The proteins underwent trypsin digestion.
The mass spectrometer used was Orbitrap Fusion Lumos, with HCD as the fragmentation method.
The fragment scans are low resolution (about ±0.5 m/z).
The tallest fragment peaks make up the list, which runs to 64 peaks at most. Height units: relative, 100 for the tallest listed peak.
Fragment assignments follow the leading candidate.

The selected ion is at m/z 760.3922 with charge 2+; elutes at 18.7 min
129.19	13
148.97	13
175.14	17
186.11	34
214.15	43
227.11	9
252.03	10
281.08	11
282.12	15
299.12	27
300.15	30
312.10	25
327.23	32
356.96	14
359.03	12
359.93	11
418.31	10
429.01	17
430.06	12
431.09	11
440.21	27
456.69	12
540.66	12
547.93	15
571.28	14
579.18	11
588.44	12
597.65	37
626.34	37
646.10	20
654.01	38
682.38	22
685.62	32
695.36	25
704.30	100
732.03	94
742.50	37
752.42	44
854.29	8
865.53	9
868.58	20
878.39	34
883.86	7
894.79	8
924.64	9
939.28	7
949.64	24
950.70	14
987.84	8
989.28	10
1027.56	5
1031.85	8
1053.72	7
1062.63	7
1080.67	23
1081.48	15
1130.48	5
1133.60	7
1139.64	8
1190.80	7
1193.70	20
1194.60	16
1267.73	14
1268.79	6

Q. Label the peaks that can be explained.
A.
175.14 → y1
312.10 → y2
626.34 → y5
878.39 → y7
949.64 → y8
1080.67 → y9
1193.70 → y10
597.65 → y10^2+
654.01 → y11^2+
214.15 → b2
327.23 → b3
440.21 → b4
571.28 → b5
1190.80 → b11-18
186.11 → a2
299.12 → a3
950.70 → y8 isotope
1081.48 → y9 isotope
1194.60 → y10 isotope

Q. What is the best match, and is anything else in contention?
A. NVILMAHDGKEHR
Chance of being right: 0.99

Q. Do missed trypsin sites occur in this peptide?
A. The chain stayed uncut after K10, which makes 1.

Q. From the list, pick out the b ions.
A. b2, b3, b4 and b5.

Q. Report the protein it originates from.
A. WD repeat-containing protein 7 (Wdr7, Q920I9), residues 1474 to 1486.

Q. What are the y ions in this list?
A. y1, y2, y5, y7, y8, y9, y10 and y11.